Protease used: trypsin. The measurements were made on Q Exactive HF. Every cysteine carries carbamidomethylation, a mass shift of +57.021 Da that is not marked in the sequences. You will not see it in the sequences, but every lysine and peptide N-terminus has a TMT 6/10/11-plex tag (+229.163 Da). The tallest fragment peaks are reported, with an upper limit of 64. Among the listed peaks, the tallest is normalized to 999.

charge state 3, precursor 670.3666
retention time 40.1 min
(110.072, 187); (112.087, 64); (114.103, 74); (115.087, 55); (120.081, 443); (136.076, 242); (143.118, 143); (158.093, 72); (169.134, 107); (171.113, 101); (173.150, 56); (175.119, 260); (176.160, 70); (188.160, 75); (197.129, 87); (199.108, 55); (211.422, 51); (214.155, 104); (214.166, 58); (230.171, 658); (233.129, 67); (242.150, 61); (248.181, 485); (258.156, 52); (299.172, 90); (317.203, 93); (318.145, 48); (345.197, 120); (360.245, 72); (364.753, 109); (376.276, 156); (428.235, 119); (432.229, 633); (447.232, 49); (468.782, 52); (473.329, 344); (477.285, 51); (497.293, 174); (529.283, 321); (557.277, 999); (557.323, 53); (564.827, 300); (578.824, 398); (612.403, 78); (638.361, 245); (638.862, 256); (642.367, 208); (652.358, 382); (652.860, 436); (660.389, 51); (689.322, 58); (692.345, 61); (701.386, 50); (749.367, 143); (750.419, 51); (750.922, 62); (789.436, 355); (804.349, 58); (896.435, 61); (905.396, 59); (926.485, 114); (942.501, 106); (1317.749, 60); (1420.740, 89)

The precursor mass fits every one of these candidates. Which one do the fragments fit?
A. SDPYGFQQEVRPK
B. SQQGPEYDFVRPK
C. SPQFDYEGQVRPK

A

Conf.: 99%
Assignments:
immonium R-NH3: 112.087
immonium F: 120.081
immonium Y: 136.076
cleaved tag: 230.171
b1: 317.203
internal-PYG: 318.145
y4(2+): 364.753
y1: 376.276
b2: 432.229
y2: 473.329
b3: 529.283
y3-NH3: 612.403
b4: 692.345
b5: 749.367
y11(2+): 789.436
b6: 896.435
y9: 1317.749